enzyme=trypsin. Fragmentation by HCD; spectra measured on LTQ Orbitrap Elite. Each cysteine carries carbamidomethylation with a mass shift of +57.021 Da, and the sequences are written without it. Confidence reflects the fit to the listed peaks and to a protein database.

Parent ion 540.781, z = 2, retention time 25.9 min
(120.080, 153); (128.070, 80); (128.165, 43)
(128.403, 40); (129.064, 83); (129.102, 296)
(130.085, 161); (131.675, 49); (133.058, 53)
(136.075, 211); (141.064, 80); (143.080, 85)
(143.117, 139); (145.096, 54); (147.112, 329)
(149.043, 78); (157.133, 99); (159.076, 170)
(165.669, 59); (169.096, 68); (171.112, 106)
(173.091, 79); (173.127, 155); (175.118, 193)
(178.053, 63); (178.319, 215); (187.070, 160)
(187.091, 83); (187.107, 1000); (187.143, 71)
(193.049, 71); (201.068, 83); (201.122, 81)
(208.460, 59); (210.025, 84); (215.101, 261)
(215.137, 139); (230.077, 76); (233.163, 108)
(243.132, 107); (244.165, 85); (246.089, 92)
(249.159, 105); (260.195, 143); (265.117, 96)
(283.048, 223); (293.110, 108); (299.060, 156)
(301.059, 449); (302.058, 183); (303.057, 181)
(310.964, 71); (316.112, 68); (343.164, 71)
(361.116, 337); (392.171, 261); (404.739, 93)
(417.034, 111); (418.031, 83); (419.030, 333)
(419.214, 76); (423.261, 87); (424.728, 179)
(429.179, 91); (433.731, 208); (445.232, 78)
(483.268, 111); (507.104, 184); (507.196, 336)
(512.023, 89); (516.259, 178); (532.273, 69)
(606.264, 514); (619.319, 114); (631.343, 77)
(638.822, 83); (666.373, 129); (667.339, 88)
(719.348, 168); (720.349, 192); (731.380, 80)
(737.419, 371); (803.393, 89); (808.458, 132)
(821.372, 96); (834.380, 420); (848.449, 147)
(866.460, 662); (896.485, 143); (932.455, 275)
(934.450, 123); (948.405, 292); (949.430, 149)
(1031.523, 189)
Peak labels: y1 +K (147.112), y2 +I (260.195), y3 +Y (423.261), y5 +DK (666.373), y6 +A (737.419), y7 +E (866.460), y7^2+ (433.731), y8^2+ +V (483.268), b2 +DV (215.101), b7 (821.372), b8 +I (934.450), y1-18 (129.102), y1-17 (130.085), y7-18 (848.449), y7-18^2+ (424.728), a2 (187.107), precursor-17^2+ (532.273), int EAD (316.112), immonium Y (136.075)
Proposed peptides:
- DVEADKYIK | 99%
Modified residues: none
Monoisotopic mass: 1079.5499 Da
Intensity explained: 31%
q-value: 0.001
Observed mass: 1079.547 Da
Stretches of unproven order: D5-K6
Probable co-eluting peptide: MNDLVDGCR [z=2] - y1 (175.118), b2 (246.089), b3 (361.116), y3 (392.171), y4 (507.196), y5 (606.264), y6 (719.348), y7 (834.380)